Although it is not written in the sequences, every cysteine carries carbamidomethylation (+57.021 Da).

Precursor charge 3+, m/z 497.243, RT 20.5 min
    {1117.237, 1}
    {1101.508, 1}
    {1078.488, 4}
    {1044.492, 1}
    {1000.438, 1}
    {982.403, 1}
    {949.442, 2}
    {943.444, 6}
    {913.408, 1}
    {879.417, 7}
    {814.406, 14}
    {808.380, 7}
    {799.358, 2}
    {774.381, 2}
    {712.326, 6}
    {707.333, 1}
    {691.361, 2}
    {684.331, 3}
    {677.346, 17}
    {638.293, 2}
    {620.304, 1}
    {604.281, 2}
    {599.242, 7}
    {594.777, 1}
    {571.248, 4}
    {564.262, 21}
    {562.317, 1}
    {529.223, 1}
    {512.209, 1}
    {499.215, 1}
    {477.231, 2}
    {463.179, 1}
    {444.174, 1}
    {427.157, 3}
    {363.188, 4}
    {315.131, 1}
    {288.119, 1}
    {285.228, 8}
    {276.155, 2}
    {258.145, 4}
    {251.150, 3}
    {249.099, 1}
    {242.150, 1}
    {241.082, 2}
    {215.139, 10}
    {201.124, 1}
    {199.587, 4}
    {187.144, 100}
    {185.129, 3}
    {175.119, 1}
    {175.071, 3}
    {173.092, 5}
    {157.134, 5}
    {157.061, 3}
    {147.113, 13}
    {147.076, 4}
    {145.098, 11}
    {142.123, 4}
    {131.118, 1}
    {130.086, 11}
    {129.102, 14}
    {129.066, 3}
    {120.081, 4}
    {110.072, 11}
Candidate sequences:
- TLSSGTEHISNSEK - 99%
Modifications: none; Monoisotopic mass: 1488.7056 Da; Bonds covered: 12 of 13; Protein: Tumor protein d52, putative (G4M0I5)
Interpreted peaks:
187.144	a2
564.262	y5
677.346	y6
129.102	y1-H2O
814.406	y7
147.113	y1
110.072	imm(H)
130.086	y1-NH3
215.139	b2
943.444	y8
173.092	y3-H2O²⁺
258.145	y2-H2O
363.188	y3
147.076	internal-SS-CO
175.071	internal-SS
157.061	internal-SS-H2O
251.150	internal-HI
477.231	y4
276.155	y2
638.293	y12²⁺
1044.492	y9
1101.508	y10
288.119	internal-GTE
201.124	internal-LS
594.777	y11²⁺

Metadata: Organism(s): Schistosoma mansoni. The peptides result from digestion with trypsin.